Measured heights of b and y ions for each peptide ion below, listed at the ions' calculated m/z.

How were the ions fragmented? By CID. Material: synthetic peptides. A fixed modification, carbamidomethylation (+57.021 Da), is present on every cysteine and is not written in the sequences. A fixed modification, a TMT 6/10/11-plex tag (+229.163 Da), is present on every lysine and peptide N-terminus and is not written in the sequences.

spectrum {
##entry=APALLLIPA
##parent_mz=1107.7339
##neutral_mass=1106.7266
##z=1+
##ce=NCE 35
m/z, RA, ion
582.38, 2, b4
695.47, 6, b5
807.53, 1, y8
808.55, 25, b6
921.63, 100, b7
1018.69, 1, b8
}

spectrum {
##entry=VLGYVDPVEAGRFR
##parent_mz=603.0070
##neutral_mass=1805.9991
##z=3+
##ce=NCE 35
m/z, RA, ion
303.68, 3, y5(2+)
329.24, 2, b1
368.20, 1, y6(2+)
442.32, 2, b2
466.26, 100, y8(2+)
499.34, 1, b3
535.31, 1, y4
662.41, 3, b4
683.35, 2, y12(2+)
735.39, 2, y6
739.89, 4, y13(2+)
761.48, 2, b5
816.95, 3, b13(2+)
876.50, 50, b6
}

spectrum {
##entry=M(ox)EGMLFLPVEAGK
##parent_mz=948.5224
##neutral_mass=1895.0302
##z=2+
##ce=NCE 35
m/z, RA, ion
376.28, 5, y1
377.21, 2, b1
433.30, 9, y2
504.33, 19, y3
506.25, 4, b2
545.33, 1, y8(2+)
563.27, 2, b3
601.87, 3, y9(2+)
633.38, 12, y4
694.31, 9, b4
732.45, 4, y5
807.39, 13, b5
829.50, 100, y6
954.46, 12, b6
1067.55, 39, b7
1089.65, 30, y8
1202.73, 17, y9
1263.67, 3, b9
1333.78, 3, y10
1390.80, 15, y11
1392.71, 6, b10
1463.75, 3, b11
1519.84, 7, y12
1520.77, 2, b12
}

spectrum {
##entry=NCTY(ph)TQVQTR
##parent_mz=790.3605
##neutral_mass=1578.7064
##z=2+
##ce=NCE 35
m/z, RA, ion
276.17, 9, y2
316.18, 5, y5(2+)
344.21, 34, b1
404.23, 38, y3
488.22, 2, y7(2+)
503.29, 26, y4
504.24, 26, b2
605.29, 13, b3
618.76, 6, y9(2+)
631.35, 17, y5
732.40, 100, y6
848.32, 12, b4
949.37, 12, b5
975.43, 15, y7
1076.48, 26, y8
1077.43, 49, b6
1176.50, 45, b7
1236.51, 10, y9
1304.55, 20, b8
1405.60, 11, b9
}

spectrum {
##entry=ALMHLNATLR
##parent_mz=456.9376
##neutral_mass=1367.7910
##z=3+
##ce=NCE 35
m/z, RA, ion
175.12, 5, y1
230.65, 1, y4(2+)
288.20, 2, y2
341.70, 100, b4(2+)
344.21, 3, y6(2+)
389.25, 9, y3
398.24, 27, b5(2+)
412.74, 12, y7(2+)
414.29, 10, b2
460.29, 3, y4
490.78, 7, b7(2+)
541.30, 3, b8(2+)
545.33, 72, b3
574.33, 76, y5
597.85, 2, b9(2+)
682.39, 21, b4
687.41, 40, y6
824.47, 2, y7
}